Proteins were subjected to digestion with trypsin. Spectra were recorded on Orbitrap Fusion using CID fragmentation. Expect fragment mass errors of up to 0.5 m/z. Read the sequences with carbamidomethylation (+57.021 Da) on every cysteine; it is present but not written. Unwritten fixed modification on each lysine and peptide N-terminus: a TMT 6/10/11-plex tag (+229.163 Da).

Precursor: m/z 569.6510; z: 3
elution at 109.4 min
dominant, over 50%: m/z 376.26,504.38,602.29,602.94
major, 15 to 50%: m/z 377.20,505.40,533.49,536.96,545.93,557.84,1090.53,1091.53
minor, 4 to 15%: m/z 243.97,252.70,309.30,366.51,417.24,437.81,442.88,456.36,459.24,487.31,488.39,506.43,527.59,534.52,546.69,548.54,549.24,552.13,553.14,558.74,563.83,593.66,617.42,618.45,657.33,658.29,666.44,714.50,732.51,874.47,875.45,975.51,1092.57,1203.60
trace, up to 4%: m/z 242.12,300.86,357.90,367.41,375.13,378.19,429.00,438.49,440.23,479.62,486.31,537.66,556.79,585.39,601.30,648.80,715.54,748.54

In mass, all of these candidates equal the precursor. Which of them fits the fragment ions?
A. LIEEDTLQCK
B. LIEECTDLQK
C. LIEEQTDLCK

B, which is LIEECTDLQK.

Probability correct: 0.99
Explained peaks: y2+ 504.38; y1+ 376.26; b8++ 602.29; b7+ 1090.53; b7++ 545.93; y1+ isotope 377.20; y2+ isotope 505.40; b7-H2O++ 536.96; b7+ isotope 1091.53; b9++ 666.44; p-H2O+++ 563.83; y3++ 309.30; y2++ 252.70; b5++ 437.81; b5+ 874.47; y3+ 617.42; b4+ 714.50; y2-NH3+ 487.31; b9-H2O++ 657.33; y4+ 732.51; b2+ 456.36; b8+ 1203.60; b6+ 975.51; b5+ isotope 875.45; y5++ 417.24; b3+ 585.39; b4+ isotope 715.54; y2-H2O+ 486.31